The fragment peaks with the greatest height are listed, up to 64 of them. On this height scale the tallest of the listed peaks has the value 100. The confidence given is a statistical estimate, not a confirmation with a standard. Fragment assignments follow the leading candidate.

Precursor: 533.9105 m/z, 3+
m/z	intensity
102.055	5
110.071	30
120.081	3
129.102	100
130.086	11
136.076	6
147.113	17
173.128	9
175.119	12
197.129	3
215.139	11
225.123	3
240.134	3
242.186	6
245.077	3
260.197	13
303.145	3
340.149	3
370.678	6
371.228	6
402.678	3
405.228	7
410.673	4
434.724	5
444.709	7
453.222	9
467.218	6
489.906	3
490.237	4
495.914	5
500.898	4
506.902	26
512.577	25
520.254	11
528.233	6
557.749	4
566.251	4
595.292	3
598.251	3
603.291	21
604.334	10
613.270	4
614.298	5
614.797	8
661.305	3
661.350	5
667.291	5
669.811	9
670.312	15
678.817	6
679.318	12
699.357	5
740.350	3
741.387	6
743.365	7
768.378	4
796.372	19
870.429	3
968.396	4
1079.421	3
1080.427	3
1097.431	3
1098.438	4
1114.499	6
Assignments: 175.12 [y1 +R] | 405.23 [y3 +MV] | 520.25 [y4 +D] | 667.29 [y5 +M[+15.9949]] | 402.68 [y6 2+ +H] | 595.29 [b4] | 796.37 [b6 +SN] | 467.22 [b7 2+ +H] | 598.25 [b9 2+ +M[+15.9949]D] | 603.29 [y5-CH4SO] | 740.35 [y6-CH4SO] | 370.68 [y6-CH4SO 2+] | 303.15 [b2-NH3] | 768.38 [a6] | 512.58 [parent-CH4SO 3+] | 528.23 [parent-NH3 3+] | 110.07 [immonium H] | 120.08 [immonium F] | 136.08 [immonium Y]
Call: YRFQSNHM[+15.9949]DMVR
ID confidence: very high
PTMs: oxidation on M8
Chemical formula: C67H102N22O20S2
Calculated mass: 1598.7082 Da
Error: +0.9 ppm
Intensity explained: 31%
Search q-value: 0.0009
Organism: Homo sapiens
Precursor neutral mass: 1598.710 Da
Order not fixed by the main ion series: Y1-Q4, S5-N6, M10-V11
Probably mixed in: LKELDEEHSQELK, 3+, precursor 533.27. Ions: 147.11 [y1] | 242.19 [b2] | 260.20 [y2] | 371.23 [b3] | 604.33 [y5] | 741.39 [y6] | 870.43 [y7] | 1114.50 [y9]

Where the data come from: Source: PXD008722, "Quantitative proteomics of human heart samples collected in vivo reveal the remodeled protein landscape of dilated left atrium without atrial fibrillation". This sample is of Homo sapiens origin. Tissue homogenized, TCA precipitated, reduced/alkylated, Lys-C/trypsin in-solution digest, C18 SepPak desalting, high-pH reversed-phase prefractionation into 12 fractions; nano-LC C18 1 h gradient, Q Exactive HF, positive ESI, data-dependent Top12 HCD. The peptides come from proteins digested with trypsin. Precursors were fragmented using HCD.